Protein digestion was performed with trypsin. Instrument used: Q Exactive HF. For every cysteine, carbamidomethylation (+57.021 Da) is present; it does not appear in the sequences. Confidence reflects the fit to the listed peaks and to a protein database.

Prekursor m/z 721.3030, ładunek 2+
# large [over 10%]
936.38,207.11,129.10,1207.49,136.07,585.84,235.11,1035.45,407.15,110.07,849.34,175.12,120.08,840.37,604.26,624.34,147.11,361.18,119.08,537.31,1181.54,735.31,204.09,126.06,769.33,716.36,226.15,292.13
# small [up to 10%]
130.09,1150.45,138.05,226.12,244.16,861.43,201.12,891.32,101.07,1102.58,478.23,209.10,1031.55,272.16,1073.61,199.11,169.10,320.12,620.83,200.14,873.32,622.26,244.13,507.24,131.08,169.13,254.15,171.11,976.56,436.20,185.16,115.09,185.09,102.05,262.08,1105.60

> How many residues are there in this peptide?
13 residues in total.

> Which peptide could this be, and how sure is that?
SFGDVSNMNEGER
P(correct): 99%
Competing matches: none found

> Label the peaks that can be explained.
mz,ion
102.05,Imm-E
120.08,Imm-F
175.12,y1
207.11,a2
235.11,b2
292.13,b3
320.12,FGD internal
361.18,y3
407.15,b4
604.26,y5
735.31,y6
849.34,y7
936.38,y8
1035.45,y9
1207.49,y11
Probably mixed in: TCGNGLAFDASDSK, 2+, precursor 721.82. Ions: y1 147.11, b2 262.08, y4 436.20, y5 507.24, y6 622.26, y7 769.33, y8 840.37, y12 1181.54